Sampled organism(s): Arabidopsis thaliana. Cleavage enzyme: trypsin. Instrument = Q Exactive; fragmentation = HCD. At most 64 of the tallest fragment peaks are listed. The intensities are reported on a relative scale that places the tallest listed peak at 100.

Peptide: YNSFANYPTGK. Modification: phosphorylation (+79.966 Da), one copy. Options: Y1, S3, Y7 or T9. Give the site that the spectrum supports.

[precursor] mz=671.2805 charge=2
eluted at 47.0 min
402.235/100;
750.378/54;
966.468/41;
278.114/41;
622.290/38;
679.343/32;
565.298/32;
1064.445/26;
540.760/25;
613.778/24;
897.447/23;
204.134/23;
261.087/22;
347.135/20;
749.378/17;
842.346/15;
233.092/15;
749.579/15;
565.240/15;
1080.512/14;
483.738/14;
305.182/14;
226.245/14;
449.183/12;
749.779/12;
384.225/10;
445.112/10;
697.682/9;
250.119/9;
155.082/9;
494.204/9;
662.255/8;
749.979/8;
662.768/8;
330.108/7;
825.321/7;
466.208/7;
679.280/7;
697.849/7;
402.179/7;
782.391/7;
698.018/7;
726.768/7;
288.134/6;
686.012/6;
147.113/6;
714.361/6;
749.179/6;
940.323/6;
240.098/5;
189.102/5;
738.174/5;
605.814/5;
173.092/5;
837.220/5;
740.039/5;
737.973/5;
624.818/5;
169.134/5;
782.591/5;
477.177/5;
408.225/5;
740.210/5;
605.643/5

When tested against b(2)+ at 278.114 and y(9)+ at 1064.445, the placement at S3 holds and the placement at Y1 does not. The assignment to S3 agrees with y(5)+ at 565.298, y(6)+ at 679.343 and y(7)+ at 750.378, while the assignment to Y7 does not. With the modification on S3 there is a fit to y(4)+ at 402.235, y(6)+ at 679.343 and y(7)+ at 750.378; with it on T9 there is not. S3 is the site: YNS[Phospho]FANYPTGK.

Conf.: 0.99
Identified fragments:
- 147.113: y(1)+
- 204.134: y(2)+
- 250.119: a(2)+
- 261.087: b(2)-NH3+
- 278.114: b(2)+
- 305.182: y(3)+
- 347.135: b(3)-H3PO4+
- 384.225: y(4)-H2O+
- 402.235: y(4)+
- 445.112: b(3)+
- 483.738: y(9)-H3PO4++
- 494.204: b(4)-H3PO4+
- 540.760: y(10)-H3PO4++
- 565.240: b(5)-H3PO4+
- 565.298: y(5)+
- 622.290: parent-H3PO4++
- 662.768: parent-NH3++
- 679.280: b(6)-H3PO4+
- 679.343: y(6)+
- 750.378: y(7)+
- 842.346: b(7)-H3PO4+
- 897.447: y(8)+
- 940.323: b(7)+
- 966.468: y(9)-H3PO4+
- 1064.445: y(9)+
- 1080.512: y(10)-H3PO4+